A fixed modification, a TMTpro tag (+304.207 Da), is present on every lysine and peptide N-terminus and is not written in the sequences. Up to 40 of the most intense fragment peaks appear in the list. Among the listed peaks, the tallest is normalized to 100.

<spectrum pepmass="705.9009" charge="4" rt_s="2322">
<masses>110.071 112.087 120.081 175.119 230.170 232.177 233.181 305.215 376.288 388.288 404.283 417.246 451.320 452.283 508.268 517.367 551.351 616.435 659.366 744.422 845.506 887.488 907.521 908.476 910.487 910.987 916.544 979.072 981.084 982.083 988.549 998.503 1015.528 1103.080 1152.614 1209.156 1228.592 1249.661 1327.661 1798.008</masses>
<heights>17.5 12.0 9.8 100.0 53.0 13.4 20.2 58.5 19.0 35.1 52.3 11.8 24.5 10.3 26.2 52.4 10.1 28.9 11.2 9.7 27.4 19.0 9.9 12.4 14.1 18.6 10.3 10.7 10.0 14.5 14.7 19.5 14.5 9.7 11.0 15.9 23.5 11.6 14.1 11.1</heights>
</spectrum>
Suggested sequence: VLVNDAQKVTEGQQERLER
P(correct): 90%
Chemical formula: C108[13C]14H208N32[15N]4O39
Monoisotopic mass: 2819.5750 Da
Precursor mass error: -0.2 ppm
Matched intensity: 61%
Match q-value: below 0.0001
Protein match: Transcription intermediary factor 1-beta (TRIM28, Q13263)
Position in protein: 312-330
Observed mass: 2819.574 Da
Residues the ladder does not order: N4-D5, Q7-E11, G12-R16, L17-E18
Assigned peaks:
- imm. R-17, 112.087
- y1, 175.119
- whole tag, 305.215
- a1, 376.288
- b1, 404.283
- y3, 417.246
- y8^2, 508.268
- b2, 517.367
- b3, 616.435
- y14^3, 659.366
- b5, 845.506
- b6, 916.544
- y14^2, 988.549
- y8-17, 998.503
- y8, 1015.528
- y16^2, 1103.080
- y17^2, 1152.614
- y18^2, 1209.156
- y10-17, 1228.592
- y11-17, 1327.661

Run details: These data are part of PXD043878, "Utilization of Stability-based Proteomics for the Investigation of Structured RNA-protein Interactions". Sample origin: Homo sapiens. Experimental condition: strain: LNCaP; material: nuclear lysate. Peptides were produced with trypsin as the protease. Instrument = Orbitrap Exploris 480; fragmentation = HCD.